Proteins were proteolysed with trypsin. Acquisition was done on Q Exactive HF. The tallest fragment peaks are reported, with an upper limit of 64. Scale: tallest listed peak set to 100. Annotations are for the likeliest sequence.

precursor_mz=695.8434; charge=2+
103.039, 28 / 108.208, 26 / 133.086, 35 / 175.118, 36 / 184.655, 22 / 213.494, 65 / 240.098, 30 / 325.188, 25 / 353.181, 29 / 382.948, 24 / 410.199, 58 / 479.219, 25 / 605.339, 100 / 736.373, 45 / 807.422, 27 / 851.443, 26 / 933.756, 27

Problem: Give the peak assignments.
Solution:
y1: 175.12
b2: 240.10
a3: 325.19
b3: 353.18
b4: 410.20
b5-H2O: 479.22
y4: 605.34
y5: 736.37
y6: 807.42

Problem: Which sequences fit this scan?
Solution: (pyro)-QQIGSSAMPYK(ac)R
Match probability: 0.99

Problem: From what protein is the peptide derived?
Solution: Adenylosuccinate lyase (Adsl, P54822), residues 285 to 296.

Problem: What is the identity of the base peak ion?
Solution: That peak, m/z 605.339, is y4: the last 4 residues (PYKR), charge 1+.

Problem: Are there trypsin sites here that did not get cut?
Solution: No, none.